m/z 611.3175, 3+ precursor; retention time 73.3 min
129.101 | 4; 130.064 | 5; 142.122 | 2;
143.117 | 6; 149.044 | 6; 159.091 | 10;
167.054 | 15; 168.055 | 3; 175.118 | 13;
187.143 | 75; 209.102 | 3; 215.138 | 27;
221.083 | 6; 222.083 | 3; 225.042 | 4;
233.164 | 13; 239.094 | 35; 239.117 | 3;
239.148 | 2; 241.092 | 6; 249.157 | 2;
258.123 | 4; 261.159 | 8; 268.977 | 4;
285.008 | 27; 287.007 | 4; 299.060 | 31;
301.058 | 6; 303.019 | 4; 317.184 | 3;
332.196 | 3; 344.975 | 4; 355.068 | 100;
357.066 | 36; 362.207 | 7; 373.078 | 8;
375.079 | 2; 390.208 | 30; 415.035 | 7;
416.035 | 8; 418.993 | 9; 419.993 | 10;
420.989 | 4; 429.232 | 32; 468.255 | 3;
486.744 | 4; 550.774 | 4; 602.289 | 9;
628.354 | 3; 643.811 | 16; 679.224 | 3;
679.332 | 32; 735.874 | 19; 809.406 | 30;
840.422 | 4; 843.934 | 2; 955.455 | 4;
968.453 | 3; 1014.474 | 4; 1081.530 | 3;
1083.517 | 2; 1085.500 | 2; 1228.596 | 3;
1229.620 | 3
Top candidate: TLFLAWQDVRPDGGTR - very strong
Mods: none; Monoisotopic mass: 1830.9377 Da; Error: -3.8 ppm; Intensity explained: 47%; Backbone bonds with an ion: 10 of 15; Protein match: HIRAN domain family (NITMOv2_1463, A0A0K2GAB7); Residues the ladder does not order: T1-L2, V9-R10, P11-D12, G13-T15
Identified fragments:
- 159.091: immonium W
- 175.118: y1
- 187.143: a2
- 215.138: b2
- 233.164: internal LF-CO
- 258.123: internal AW
- 261.159: internal LF
- 332.196: internal FLA
- 362.207: b3
- 390.208: y4
- 429.232: y8^2
- 468.255: internal DVRP
- 486.744: y9^2
- 550.774: y10^2
- 602.289: y6
- 643.811: y11^2
- 679.332: y12^2
- 735.874: y13^2
- 809.406: y14^2
- 840.422: y8-NH3
- 955.455: y9-NH3
- 1083.517: y10-NH3

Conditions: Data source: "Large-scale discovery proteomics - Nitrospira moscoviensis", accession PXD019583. Species: Nitrospira moscoviensis. Recorded for this sample: run type: fraction series; strain: M-1; genome: NZ_CP011801.1; material: cells; medium: NOB mineral salts medium with nitrite; setting: membrane bioreactor, steady state; extract: soluble protein fraction, high pH reversed-phase fractionated; fraction: high pH fraction 7. Digested with trypsin. Mass spectrometer: Q Exactive.